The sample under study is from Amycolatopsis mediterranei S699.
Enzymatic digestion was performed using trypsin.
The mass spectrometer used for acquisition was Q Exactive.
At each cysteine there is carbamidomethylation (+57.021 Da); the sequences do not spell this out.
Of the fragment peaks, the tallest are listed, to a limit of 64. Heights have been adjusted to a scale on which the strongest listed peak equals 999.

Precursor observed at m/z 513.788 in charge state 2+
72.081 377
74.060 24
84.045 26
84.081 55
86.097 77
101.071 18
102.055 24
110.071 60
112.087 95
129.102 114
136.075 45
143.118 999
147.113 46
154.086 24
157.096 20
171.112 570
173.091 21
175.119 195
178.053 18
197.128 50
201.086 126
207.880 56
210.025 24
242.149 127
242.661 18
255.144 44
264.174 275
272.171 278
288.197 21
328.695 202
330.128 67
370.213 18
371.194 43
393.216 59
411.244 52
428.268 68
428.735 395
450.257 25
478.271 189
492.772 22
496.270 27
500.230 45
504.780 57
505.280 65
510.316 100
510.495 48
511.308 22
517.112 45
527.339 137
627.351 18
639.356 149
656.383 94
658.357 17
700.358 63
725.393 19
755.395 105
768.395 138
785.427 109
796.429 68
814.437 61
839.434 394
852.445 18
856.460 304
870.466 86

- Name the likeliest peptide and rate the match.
  AVAEEVRPR (very high, 99%)

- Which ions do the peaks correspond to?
  a2	143.118
b2	171.112
y7^2	428.735
y7-17	839.434
V immonium	72.081
y7	856.460
y2	272.171
y4^2	264.174
y5^2	328.695
y1	175.119
y8^2	478.271
y5-17	639.356
y6-17	768.395
y4	527.339
b3	242.149
int AE	201.086
y6	785.427
b7	755.395
y4-17	510.316
R-17 immonium	112.087
y5	656.383
y3	428.268
int AEE	330.128
precursor-18^2+i	505.280
y6^2	393.216
precursor-18^2	504.780
y3-17	411.244
b5	500.230
y2-17	255.144
b4	371.194
E-18 immonium	84.045
E immonium	102.055
int AE-28	173.091